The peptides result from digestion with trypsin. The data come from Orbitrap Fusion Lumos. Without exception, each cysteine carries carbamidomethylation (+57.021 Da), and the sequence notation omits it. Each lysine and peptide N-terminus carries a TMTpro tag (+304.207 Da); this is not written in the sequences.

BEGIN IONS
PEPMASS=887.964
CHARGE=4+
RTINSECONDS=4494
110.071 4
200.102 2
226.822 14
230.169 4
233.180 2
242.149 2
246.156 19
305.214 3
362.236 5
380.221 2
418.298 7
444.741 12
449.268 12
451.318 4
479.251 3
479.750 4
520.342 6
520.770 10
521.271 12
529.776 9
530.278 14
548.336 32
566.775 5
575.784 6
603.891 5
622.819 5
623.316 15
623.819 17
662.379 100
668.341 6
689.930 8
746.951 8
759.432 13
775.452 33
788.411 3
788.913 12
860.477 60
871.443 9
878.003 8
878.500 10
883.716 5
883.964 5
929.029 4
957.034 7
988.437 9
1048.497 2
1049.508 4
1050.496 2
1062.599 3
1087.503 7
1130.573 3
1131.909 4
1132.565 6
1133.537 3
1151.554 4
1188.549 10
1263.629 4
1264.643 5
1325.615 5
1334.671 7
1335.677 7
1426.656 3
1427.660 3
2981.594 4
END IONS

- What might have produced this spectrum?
  IKGVEATANFDTGPLTHTVSYDYVDAR, probability 99%

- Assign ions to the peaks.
  110.071 = immonium H, 246.156 = y2, 305.214 = whole tag, 418.298 = b1, 603.891 = b6++, 623.316 = y5, 689.930 = b8++, 746.951 = b9++, 878.003 = b11++, 878.500 = b11++ isotope, 883.716 = parent-NH3++++, 883.964 = parent-NH3++++ isotope, 957.034 = b13++, 988.437 = y8, 1087.503 = y9, 1188.549 = y10, 1325.615 = y11, 1426.656 = y12, 1427.660 = y12 isotope

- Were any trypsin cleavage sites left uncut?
  The count is 1, after K2.

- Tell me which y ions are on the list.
  y2, y5, y8, y9, y10, y11 and y12.

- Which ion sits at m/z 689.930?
  Ion b8++ is the peak at m/z 689.930: the first 8 residues (IKGVEATA), charge 2+.